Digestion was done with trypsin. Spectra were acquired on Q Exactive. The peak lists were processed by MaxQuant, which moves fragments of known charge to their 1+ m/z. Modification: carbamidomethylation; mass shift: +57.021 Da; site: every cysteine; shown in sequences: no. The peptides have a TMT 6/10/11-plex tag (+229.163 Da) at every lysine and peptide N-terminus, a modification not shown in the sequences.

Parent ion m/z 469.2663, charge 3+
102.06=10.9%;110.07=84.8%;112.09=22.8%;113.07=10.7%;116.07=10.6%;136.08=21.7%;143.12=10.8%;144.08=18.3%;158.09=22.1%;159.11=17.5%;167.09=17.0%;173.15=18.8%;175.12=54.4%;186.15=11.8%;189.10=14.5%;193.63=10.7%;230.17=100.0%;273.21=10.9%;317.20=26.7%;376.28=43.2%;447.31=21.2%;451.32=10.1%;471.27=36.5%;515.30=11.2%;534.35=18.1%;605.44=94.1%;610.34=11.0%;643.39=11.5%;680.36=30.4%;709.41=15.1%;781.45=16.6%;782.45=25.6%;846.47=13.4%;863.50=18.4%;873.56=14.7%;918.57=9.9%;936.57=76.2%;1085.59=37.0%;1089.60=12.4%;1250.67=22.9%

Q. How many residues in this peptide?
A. 11 amino acid residues.

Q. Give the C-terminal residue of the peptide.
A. Arginine (R)

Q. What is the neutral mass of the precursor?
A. The m/z less the proton mass (1.00728), all multiplied by 3, is 1404.777 Da.

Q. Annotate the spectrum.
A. 175.12 [y1+] | 471.27 [y5+] | 863.50 [y8+] | 1089.60 [y10+] | 317.20 [b1+] | 680.36 [b4+] | 158.09 [y1-NH3+] | 610.34 [y6-NH3+] | 709.41 [y7-NH3+] | 846.47 [y8-NH3+] | 515.30 [a3+] | 102.06 [imm. E] | 110.07 [imm. H] | 112.09 [imm. R-NH3] | 230.17 [intact tag]

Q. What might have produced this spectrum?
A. {"SPEHVRPAGAR": "secure, 99%"}

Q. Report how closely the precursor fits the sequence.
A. -1.3 ppm, based on a calculated m/z of 469.2669.

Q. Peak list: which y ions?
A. y1, y5, y8 and y10.

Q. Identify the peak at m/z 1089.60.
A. m/z 1089.60 is identified as y10+, representing the last 10 residues (PEHVRPAGAR), charge 1+.